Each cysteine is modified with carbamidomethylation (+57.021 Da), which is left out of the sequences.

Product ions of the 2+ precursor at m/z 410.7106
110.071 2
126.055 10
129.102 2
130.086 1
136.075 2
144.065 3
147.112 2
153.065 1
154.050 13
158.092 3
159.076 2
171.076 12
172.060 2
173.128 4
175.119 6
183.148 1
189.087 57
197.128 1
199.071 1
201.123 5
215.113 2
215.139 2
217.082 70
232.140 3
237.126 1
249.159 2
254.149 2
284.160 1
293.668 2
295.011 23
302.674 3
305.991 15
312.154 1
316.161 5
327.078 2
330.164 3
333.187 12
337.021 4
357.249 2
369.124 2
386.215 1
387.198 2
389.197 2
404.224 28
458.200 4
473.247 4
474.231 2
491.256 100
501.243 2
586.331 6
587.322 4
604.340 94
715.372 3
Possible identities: {"SELSATGR": "99%"}
PTMs: none | Formula: C32H57N11O14 | Error: -2.4 ppm | Intensity explained: 78% | Bond coverage: 6 of 7 | Observed mass: 819.407 Da | Stretches of unproven order: S1-E2
Peak assignments: 158.092 y1-NH3+, 159.076 internal SA, 173.128 internal LS-CO, 175.119 y1+, 189.087 a2+, 199.071 b2-H2O+, 201.123 internal LS, 215.113 y2-NH3+, 217.082 b2+, 232.140 y2+, 237.126 y5-H2O++, 293.668 y6-H2O++, 302.674 y6++, 312.154 b3-H2O+, 316.161 y3-NH3+, 330.164 b3+, 333.187 y3+, 386.215 y4-H2O+, 387.198 y4-NH3+, 404.224 y4+, 473.247 y5-H2O+, 474.231 y5-NH3+, 491.256 y5+, 586.331 y6-H2O+, 604.340 y6+, 715.372 y7-H2O+

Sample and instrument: The specimen is from Homo sapiens. Which fragmentation method? HCD.